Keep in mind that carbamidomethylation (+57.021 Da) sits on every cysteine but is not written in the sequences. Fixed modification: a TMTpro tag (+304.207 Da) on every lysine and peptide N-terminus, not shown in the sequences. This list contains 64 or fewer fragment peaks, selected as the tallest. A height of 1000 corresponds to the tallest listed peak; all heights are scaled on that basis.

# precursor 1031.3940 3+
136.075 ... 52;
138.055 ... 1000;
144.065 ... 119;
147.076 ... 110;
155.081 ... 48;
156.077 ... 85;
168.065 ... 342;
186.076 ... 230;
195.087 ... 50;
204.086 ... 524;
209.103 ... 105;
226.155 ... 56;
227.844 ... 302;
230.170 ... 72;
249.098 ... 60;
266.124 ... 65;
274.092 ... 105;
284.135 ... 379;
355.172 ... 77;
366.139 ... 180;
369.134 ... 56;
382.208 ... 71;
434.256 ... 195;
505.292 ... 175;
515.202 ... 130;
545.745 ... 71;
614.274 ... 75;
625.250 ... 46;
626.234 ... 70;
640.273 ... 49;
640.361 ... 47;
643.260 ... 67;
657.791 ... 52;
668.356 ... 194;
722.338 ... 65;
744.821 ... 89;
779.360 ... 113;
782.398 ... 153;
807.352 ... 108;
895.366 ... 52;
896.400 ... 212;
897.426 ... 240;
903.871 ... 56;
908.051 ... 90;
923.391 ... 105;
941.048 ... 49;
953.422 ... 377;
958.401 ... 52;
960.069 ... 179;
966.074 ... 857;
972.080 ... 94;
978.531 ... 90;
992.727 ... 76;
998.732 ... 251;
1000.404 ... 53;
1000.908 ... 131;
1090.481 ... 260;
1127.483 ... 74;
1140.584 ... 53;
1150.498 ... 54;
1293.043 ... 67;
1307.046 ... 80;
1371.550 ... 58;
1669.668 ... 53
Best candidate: EAYNDS(+79.97)S(+79.97)DEESSSHHGPGVQCAHQ (fair, 80%) or EAYNDS(+79.97)SDEES(+79.97)SSHHGPGVQCAHQ (speculative, 5%) or EAYNDS(+79.97)SDEESS(+79.97)SHHGPGVQCAHQ (speculative, 5%)
Protein: DnaJ homolog subfamily A member 2 (DNAJA2, O60884)
Position in protein: 389-412
Observed mass: 3091.160 Da
Ion assignments for the leading candidate: 136.075 Imm-Y | 147.076 y1 | 266.124 y2-H2O | 284.135 y2 | 355.172 y3 | 369.134 internal CAH | 382.208 internal PGVQ | 434.256 b1 | 505.292 b2 | 515.202 y4 | 545.745 y10 2+ | 614.274 y11 2+ | 626.234 y5-NH3 | 640.361 a3 | 643.260 y5 | 657.791 y12 2+ | 668.356 b3 | 744.821 y14 2+ | 782.398 b4 | 896.400 y8 | 897.426 b5 | 953.422 y9 | 998.732 precursor-H3PO4 3+ | 1090.481 y10

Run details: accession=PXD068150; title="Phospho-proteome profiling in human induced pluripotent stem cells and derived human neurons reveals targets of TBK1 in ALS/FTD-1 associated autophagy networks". Sample from Homo sapiens. Sample details: method: TMTpro 18-plex, Orbitrap HCD MS2. Digestion protease: trypsin. Precursors were fragmented using HCD.